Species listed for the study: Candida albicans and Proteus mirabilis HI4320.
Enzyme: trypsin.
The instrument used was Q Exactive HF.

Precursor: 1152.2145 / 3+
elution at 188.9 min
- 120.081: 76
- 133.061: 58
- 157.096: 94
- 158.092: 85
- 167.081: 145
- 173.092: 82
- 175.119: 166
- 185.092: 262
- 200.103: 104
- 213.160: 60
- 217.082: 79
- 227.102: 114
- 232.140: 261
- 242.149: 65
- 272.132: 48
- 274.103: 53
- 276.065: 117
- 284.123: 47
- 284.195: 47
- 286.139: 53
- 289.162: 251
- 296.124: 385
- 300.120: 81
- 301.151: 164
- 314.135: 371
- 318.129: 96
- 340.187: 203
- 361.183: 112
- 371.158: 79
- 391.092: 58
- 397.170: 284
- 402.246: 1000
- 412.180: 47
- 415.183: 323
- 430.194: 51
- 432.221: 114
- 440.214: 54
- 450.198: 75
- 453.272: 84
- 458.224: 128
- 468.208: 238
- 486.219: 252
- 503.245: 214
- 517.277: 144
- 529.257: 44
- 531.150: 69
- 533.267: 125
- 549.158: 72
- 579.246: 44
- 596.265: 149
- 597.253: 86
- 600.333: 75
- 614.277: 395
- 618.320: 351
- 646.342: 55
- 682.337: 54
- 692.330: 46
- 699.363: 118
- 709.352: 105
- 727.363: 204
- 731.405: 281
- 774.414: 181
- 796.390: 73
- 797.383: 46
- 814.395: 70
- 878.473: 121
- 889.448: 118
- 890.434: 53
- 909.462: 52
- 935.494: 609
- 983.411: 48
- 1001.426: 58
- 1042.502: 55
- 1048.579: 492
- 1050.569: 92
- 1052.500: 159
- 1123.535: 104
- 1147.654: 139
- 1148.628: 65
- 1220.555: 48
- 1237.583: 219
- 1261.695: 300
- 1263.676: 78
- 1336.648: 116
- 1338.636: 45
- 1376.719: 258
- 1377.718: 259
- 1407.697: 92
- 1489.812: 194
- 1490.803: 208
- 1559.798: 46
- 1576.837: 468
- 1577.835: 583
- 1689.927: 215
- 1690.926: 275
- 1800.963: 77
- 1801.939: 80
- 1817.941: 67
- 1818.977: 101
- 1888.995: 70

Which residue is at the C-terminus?
R (arginine).

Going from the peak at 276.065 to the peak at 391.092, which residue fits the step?
Gap of 115.027 observed, consistent with residue mass 115.027 for aspartate (D).

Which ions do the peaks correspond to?
232.140 y2, 1237.583 y11, 774.414 y7, 175.119 y1, 1052.500 y9, 533.267 y5, 889.448 y8, 276.065 b2, 1336.648 y12, 432.221 y4, 361.183 y3, 1123.535 y10, 1407.697 y13, 158.092 y1-NH3, 120.081 immonium F, 549.158 b5, 531.150 b5-H2O, 391.092 b3, 1001.426 b9, 983.411 b9-H2O, 1220.555 y11-NH3

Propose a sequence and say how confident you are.
DC(cam)DGTPELIFIATGSEVELAVNAYDQLTAEGR
Probability correct: 99%